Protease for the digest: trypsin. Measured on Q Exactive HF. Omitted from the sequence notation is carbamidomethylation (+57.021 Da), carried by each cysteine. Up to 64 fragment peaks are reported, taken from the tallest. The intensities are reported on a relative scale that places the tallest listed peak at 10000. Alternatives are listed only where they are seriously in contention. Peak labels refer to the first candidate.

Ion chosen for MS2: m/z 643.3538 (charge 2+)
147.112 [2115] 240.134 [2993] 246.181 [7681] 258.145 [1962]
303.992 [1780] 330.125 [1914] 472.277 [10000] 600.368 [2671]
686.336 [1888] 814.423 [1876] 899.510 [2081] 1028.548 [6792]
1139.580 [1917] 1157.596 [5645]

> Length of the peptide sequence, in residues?
Length: 11 residues.

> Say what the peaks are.
147.112 [y(1)+]; 246.181 [y(2)+]; 472.277 [y(4)+]; 600.368 [y(5)+]; 899.510 [y(8)+]; 1028.548 [y(9)+]; 1157.596 [y(10)+]; 258.145 [b(2)+]; 686.336 [b(6)+]; 814.423 [b(7)+]; 1139.580 [b(10)+]; 240.134 [b(2)-H2O+]; 330.125 [internal-EEA]

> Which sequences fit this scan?
KEEAEVKPEVK, 99%

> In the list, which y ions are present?
y1, y2, y4, y5, y8, y9 and y10.